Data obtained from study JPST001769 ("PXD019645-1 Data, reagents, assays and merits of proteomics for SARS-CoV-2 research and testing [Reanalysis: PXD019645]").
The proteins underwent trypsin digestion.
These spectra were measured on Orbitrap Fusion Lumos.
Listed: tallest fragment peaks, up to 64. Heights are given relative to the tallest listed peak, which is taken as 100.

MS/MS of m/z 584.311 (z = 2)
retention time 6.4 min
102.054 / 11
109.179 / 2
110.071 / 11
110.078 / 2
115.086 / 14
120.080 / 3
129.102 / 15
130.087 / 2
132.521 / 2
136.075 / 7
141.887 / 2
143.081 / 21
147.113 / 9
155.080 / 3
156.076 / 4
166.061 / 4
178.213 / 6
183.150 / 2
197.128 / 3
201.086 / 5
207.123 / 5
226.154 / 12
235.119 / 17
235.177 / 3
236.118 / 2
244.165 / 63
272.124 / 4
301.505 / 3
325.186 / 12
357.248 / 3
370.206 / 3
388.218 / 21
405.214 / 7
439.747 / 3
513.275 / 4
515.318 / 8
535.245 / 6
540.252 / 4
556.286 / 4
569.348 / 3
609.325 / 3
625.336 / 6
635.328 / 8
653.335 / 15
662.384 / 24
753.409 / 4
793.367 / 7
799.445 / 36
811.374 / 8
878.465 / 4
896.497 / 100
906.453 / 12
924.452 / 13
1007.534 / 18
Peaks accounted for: [(102.054, "imm. E"), (110.071, "imm. H"), (115.086, "a2"), (120.080, "imm. F"), (129.102, "y1-H2O"), (130.087, "y1-NH3"), (143.081, "b2"), (147.113, "y1"), (201.086, "int AE"), (207.123, "int PH-CO"), (226.154, "y2-H2O"), (235.119, "int PH"), (244.165, "y2"), (272.124, "b3"), (357.248, "y3"), (439.747, "y8-H2O^2+"), (513.275, "y9^2+"), (515.318, "y5"), (540.252, "int PHFGT"), (653.335, "int PHFGTL"), (662.384, "y6"), (793.367, "b8-H2O"), (799.445, "y7"), (811.374, "b8"), (896.497, "y8"), (906.453, "b9-H2O"), (924.452, "b9"), (1007.534, "y9-H2O")]
Top hit: AAEPHFGTLPK (0.99)
Modified residues: none
Molecular formula: C54H82N14O15
Share of listed intensity explained: 78%
Cleavages seen: 8 of 10
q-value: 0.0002
Neutral mass: 1166.607 Da
Order taken from the database: G7-T8